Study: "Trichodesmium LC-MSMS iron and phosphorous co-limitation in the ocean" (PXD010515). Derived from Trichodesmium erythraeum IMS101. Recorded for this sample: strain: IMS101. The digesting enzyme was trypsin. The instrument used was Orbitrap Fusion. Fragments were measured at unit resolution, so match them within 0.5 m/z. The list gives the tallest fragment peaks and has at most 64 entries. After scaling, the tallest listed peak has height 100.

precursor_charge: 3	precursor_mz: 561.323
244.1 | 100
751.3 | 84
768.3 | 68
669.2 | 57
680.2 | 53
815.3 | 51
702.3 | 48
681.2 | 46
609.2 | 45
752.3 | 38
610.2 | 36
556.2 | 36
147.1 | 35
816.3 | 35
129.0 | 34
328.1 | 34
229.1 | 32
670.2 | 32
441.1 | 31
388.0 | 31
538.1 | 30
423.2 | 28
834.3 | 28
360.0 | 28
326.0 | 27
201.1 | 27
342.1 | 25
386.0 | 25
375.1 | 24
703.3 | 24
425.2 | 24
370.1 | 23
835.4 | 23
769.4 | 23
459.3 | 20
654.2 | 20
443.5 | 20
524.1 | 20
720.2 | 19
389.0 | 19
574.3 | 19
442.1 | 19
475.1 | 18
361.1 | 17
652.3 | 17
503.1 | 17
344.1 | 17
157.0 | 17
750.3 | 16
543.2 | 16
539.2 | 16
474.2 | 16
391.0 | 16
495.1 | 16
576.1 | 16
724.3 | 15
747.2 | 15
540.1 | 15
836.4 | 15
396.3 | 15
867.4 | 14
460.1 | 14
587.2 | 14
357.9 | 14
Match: NTKPDIVVLDIVMPK (secure)
Mods: none
Monoisotopic mass: 1680.9484 Da
Matched intensity: 39%
Protein: Response regulator receiver protein (Tery_3248, Q10ZG2)
Residues: 43-57
Taxon: Trichodesmium erythraeum
Precursor neutral mass: 1680.947 Da
Residues whose order the peaks leave open: N1-K3
Assignments: 244.1 (y2), 768.3 (b7 or b14^2), 669.2 (b6), 815.3 (y7), 702.3 (y6), 556.2 (b5), 147.1 (y1), 129.0 (y1-H2O), 670.2 (b6 isotope), 441.1 (b4), 423.2 (b4-H2O), 375.1 (y3), 703.3 (y6 isotope), 425.2 (b8-H2O^2), 652.3 (b6-NH3), 344.1 (b3), 750.3 (b7-H2O), 474.2 (y4), 867.4 (b8), 587.2 (y5)